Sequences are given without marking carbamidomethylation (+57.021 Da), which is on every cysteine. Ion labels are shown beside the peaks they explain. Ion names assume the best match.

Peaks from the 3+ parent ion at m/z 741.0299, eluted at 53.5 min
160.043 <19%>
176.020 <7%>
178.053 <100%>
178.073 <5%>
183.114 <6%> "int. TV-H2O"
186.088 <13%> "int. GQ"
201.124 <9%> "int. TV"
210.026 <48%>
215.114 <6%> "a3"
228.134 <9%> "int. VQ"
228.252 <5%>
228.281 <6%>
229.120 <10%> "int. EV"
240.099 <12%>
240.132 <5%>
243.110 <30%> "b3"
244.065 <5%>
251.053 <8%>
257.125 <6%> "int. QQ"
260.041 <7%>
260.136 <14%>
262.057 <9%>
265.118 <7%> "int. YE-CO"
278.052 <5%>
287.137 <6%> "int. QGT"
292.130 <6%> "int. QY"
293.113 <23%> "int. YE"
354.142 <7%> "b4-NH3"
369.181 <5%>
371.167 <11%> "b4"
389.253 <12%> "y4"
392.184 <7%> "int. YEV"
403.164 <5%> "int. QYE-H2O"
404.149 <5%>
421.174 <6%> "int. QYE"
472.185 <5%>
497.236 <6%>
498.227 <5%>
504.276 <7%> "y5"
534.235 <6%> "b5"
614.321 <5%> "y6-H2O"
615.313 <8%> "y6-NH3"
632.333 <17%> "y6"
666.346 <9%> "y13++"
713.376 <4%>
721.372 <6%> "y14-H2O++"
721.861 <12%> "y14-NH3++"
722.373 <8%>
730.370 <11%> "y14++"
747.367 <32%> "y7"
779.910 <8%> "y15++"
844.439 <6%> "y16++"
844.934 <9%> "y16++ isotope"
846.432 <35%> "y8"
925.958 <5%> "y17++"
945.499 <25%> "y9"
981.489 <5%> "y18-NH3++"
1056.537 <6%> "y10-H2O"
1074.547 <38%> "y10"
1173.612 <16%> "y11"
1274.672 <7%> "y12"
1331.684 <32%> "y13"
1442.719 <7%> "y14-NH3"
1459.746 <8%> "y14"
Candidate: GGQQYEVQGTVEVVDQDGGKK 0.99
Chemical formula: C93H149N27O36 | Calculated mass: 2220.0659 Da | Precursor error: +0.9 ppm | Explained intensity: 63% | Bonds covered: 15 of 20 | Precursor neutral mass: 2220.068 Da

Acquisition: The sample derives from Temnothorax nylanderi. The study asks how the cestode Anomotaenia brevis changes its ant intermediate host Temnothorax nylanderi, which lives longer and changes behaviour and colour when infected. Haemolymph proteomes of infected ants and uninfected ants were compared to find parasite-secreted proteins and shifts in host proteins. Haemolymph in ammonium bicarbonate, reduced (DTT), alkylated (iodoacetamide), LysC/trypsin digested, C18 StageTip; nanoLC 50 cm C18, 90 min gradient, Orbitrap Exploris 480 Top20 DDA with HCD. Proteins were digested with trypsin. Fragmentation used: HCD.